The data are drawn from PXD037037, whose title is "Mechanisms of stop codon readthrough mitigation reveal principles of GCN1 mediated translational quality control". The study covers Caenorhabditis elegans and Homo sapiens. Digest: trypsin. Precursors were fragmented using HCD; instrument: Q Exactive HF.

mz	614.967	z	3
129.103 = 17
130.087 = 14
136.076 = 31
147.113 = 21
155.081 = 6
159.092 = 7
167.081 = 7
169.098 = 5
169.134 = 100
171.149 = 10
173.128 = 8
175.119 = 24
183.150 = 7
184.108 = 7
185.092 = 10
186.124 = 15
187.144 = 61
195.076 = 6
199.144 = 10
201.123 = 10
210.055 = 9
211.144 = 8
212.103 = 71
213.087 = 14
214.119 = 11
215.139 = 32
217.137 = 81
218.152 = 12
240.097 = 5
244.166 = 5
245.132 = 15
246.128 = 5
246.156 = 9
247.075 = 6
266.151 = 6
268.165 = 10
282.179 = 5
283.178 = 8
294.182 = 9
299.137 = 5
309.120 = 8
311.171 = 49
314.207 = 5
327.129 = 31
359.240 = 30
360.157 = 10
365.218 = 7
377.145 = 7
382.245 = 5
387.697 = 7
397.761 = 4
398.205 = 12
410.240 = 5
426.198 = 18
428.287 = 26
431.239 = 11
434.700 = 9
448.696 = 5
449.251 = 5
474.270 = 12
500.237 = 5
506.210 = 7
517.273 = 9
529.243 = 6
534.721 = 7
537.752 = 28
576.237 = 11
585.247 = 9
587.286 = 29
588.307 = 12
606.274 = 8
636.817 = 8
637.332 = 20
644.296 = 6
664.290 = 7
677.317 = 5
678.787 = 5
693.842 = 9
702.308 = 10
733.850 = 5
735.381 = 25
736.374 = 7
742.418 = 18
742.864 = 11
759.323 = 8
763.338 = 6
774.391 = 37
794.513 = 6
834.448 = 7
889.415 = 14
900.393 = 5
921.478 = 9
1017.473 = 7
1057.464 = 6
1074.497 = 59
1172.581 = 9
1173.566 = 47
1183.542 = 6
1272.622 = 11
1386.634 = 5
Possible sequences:
1) IMDPNVVGQN[Deamidated]HYDIAR - confident, 99%
Modified residues: deamidation on N10 | Elemental formula: C79H123N23O26S | Calculated mass: 1841.8730 Da | Intensity explained: 42% | Bonds covered: 14 of 15 | Source protein: ATP synthase subunit beta, mitochondrial (atp-2, P46561) | Residues: 416-431 | Species: Caenorhabditis elegans | Order taken from the database: I1-M2
Peak assignments: [(217.137, "a2"), (1074.497, "y9"), (311.171, "int(PNV)"), (1173.566, "y10"), (774.391, "y6"), (136.076, "imm. Y"), (327.129, "int(DPN)"), (359.240, "y3"), (587.286, "y10(2+)"), (537.752, "y9(2+)"), (175.119, "y1"), (637.332, "y5"), (426.198, "int(DPNV)"), (245.132, "b2"), (889.415, "y7"), (474.270, "y4"), (1272.622, "y11"), (360.157, "b3"), (693.842, "y12(2+)"), (246.156, "y2"), (636.817, "y11(2+)"), (1017.473, "y8"), (387.697, "y6(2+)"), (529.243, "y9-NH3(2+)"), (1057.464, "y9-NH3"), (500.237, "y8-H2O(2+)"), (733.850, "y13-NH3(2+)"), (410.240, "int(PNVV)")]